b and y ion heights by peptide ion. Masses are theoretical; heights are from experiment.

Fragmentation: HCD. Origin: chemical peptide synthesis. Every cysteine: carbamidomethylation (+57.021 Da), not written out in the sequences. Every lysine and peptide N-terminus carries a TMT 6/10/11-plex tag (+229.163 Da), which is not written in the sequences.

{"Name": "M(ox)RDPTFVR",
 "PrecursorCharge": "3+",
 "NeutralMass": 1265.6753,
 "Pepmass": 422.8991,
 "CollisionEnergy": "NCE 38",
 "data": [[175.12, 45, "y1"], [274.19, 12, "y2"], [310.18, 7, "y5++"], [324.67, 7, "b3++"], [377.21, 2, "b1"], [421.26, 28, "y3"], [445.75, 15, "y7++"], [522.30, 21, "y4"], [619.36, 100, "y5"], [734.38, 4, "y6"], [745.39, 2, "b4"]]}

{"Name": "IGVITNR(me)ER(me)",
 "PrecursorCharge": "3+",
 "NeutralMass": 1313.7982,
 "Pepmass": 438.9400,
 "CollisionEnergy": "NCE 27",
 "data": [[189.13, 92, "y1"], [244.65, 4, "y3++"], [301.67, 6, "y4++"], [318.18, 16, "y2"], [343.25, 16, "b1"], [352.20, 4, "y5++"], [400.28, 26, "b2"], [408.74, 4, "y6++"], [458.27, 2, "y7++"], [486.78, 42, "y8++"], [488.29, 5, "y3"], [499.34, 100, "b3"], [563.84, 45, "b8++"], [612.43, 20, "b4"], [703.38, 3, "y5"], [713.48, 2, "b5"]]}

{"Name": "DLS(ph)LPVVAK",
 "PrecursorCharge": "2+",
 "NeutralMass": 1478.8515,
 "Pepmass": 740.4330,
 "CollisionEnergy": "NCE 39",
 "data": [[345.20, 100, "b1"], [371.75, 1, "y5++"], [376.28, 65, "y1"], [447.31, 72, "y2"], [458.28, 35, "b2"], [546.38, 44, "y3"], [625.28, 1, "b3"], [645.45, 9, "y4"], [742.50, 97, "y5"], [855.59, 14, "y6"]]}

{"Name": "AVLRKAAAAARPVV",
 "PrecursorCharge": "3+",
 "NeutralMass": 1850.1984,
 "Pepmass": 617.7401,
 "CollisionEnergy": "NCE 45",
 "data": [[118.09, 9, "y1"], [217.15, 20, "y2"], [301.21, 100, "b1"], [314.21, 38, "y3"], [400.28, 72, "b2"], [513.36, 35, "b3"], [584.90, 32, "b7++"], [591.88, 15, "y10++"], [620.42, 41, "b8++"], [655.94, 65, "b9++"], [669.46, 48, "b4"], [669.93, 38, "y11++"], [691.46, 68, "b10++"], [754.46, 24, "y8"], [776.01, 20, "y13++"], [825.49, 32, "y9"], [1182.75, 14, "y10"], [1338.85, 17, "y11"]]}

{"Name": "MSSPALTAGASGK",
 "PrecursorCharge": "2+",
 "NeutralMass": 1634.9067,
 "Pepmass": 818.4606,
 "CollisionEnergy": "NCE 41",
 "data": [[361.21, 92, "b1"], [376.28, 76, "y1"], [433.30, 46, "y2"], [448.24, 100, "b2"], [520.33, 65, "y3"], [535.27, 99, "b3"], [591.37, 27, "y4"], [632.33, 5, "b4"], [648.39, 70, "y5"], [703.36, 88, "b5"], [719.42, 59, "y6"], [816.45, 44, "b6"], [820.47, 56, "y7"], [917.50, 27, "b7"], [933.56, 23, "y8"], [988.53, 13, "b8"], [1004.59, 7, "y9"], [1045.55, 19, "b9"], [1101.65, 34, "y10"], [1116.59, 8, "b10"], [1188.68, 5, "y11"], [1203.62, 4, "b11"], [1275.71, 9, "y12"]]}

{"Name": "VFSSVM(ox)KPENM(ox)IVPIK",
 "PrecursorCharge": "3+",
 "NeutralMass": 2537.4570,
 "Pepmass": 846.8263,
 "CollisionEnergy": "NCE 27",
 "data": [[329.24, 25, "b1"], [376.28, 50, "y1"], [586.41, 100, "y3"], [627.37, 25, "b7++"], [927.50, 25, "b12++"], [977.03, 75, "b13++"]]}

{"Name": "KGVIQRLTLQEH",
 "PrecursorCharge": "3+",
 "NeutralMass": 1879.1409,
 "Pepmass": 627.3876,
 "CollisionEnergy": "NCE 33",
 "data": [[156.08, 100, "y1"], [285.12, 10, "y2"], [294.22, 3, "b1++"], [322.73, 2, "b2++"], [372.26, 8, "b3++"], [413.18, 3, "y3"], [428.80, 4, "b4++"], [492.83, 4, "b5++"], [526.26, 1, "y4"], [570.88, 7, "b6++"], [587.43, 4, "b1"], [677.95, 6, "b8++"], [734.49, 10, "b9++"], [743.52, 4, "b3"], [798.52, 27, "b10++"], [863.04, 51, "b11++"], [1137.64, 2, "y9"], [1293.73, 1, "y11"]]}

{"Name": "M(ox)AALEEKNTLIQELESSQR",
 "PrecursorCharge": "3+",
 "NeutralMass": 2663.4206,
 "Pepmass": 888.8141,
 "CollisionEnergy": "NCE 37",
 "data": [[175.12, 97, "y1"], [303.18, 15, "y2"], [377.21, 12, "b1"], [390.21, 15, "y3"], [448.24, 6, "b2"], [477.24, 100, "y4"], [519.28, 9, "b3"], [606.28, 26, "y5"], [624.36, 5, "b7++"], [632.36, 3, "b4"], [681.38, 6, "b8++"], [719.37, 57, "y6"], [731.90, 7, "b9++"], [761.41, 5, "b5"], [788.44, 8, "b10++"], [844.99, 4, "b11++"], [848.41, 31, "y7"], [888.00, 11, "y13++"], [890.45, 4, "b6"], [952.52, 15, "y14++"], [973.54, 7, "b13++"], [976.47, 51, "y8"], [1017.04, 5, "y15++"], [1073.58, 11, "y16++"], [1089.55, 46, "y9"], [1109.10, 10, "y17++"], [1144.62, 20, "y18++"], [1202.64, 40, "y10"], [1245.66, 5, "b18++"], [1303.69, 21, "y11"], [1417.73, 26, "y12"], [1774.99, 4, "y13"]]}

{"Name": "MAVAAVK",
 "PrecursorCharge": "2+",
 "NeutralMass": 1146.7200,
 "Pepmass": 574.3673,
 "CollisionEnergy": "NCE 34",
 "data": [[361.21, 77, "b1"], [376.28, 73, "y1"], [432.25, 78, "b2"], [475.34, 36, "y2"], [531.32, 78, "b3"], [602.35, 44, "b4"], [617.42, 100, "y4"], [673.39, 46, "b5"], [716.49, 50, "y5"], [772.46, 30, "b6"], [787.52, 62, "y6"]]}

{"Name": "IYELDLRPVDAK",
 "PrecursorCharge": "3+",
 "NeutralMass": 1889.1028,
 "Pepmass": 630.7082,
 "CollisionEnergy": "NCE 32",
 "data": [[343.25, 4, "b1"], [376.28, 1, "y1"], [379.73, 3, "y5++"], [447.31, 11, "y2"], [506.32, 2, "b2"], [514.33, 100, "y7++"], [562.34, 3, "y3"], [566.83, 7, "b7++"], [628.38, 3, "y9++"], [635.36, 4, "b3"], [722.41, 7, "b10++"], [748.44, 2, "b4"], [758.46, 9, "y5"], [774.44, 4, "y11++"], [863.47, 32, "b5"]]}

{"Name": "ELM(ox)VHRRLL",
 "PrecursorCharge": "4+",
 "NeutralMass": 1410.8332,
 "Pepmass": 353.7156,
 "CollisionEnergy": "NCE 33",
 "data": [[132.10, 2, "y1"], [279.20, 2, "y4++"], [347.73, 34, "y5++"], [359.21, 100, "b1"], [397.26, 56, "y6++"], [401.29, 4, "y3"], [427.59, 1, "b8+++"], [470.78, 10, "y7++"], [472.30, 43, "b2"], [619.33, 1, "b3"]]}

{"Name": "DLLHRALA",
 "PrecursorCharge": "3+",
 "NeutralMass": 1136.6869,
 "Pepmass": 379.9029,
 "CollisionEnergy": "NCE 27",
 "data": [[203.14, 4, "y2"], [284.17, 43, "y5++"], [340.71, 8, "y6++"], [345.20, 50, "b1"], [354.72, 4, "b4++"], [397.26, 5, "y7++"], [430.28, 44, "y4"], [432.77, 34, "b5++"], [458.28, 100, "b2"], [468.28, 40, "b6++"], [524.83, 24, "b7++"], [567.34, 80, "y5"], [571.37, 34, "b3"], [680.42, 6, "y6"], [708.42, 1, "b4"]]}

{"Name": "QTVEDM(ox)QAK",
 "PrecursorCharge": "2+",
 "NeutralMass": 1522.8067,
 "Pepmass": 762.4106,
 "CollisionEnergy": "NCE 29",
 "data": [[358.23, 33, "b1"], [376.28, 32, "y1"], [447.31, 11, "y2"], [459.28, 13, "b2"], [558.34, 15, "b3"], [575.37, 9, "y3"], [687.39, 38, "b4"], [722.41, 68, "y4"], [802.41, 100, "b5"], [837.43, 29, "y5"], [966.48, 14, "y6"], [1148.55, 17, "b8"], [1166.59, 27, "y8"]]}

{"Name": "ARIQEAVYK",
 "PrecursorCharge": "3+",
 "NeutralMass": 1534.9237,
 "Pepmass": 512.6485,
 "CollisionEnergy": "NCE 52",
 "data": [[229.16, 42, "b2++"], [301.21, 51, "b1"], [349.73, 17, "b4++"], [376.28, 100, "y1"], [414.25, 53, "b5++"], [449.77, 17, "b6++"], [457.31, 23, "b2"], [499.30, 8, "b7++"], [539.34, 75, "y2"], [570.39, 43, "b3"], [638.41, 11, "y3"], [698.45, 8, "b4"], [709.44, 6, "y4"], [827.49, 28, "b5"], [898.53, 9, "b6"], [997.60, 4, "b7"]]}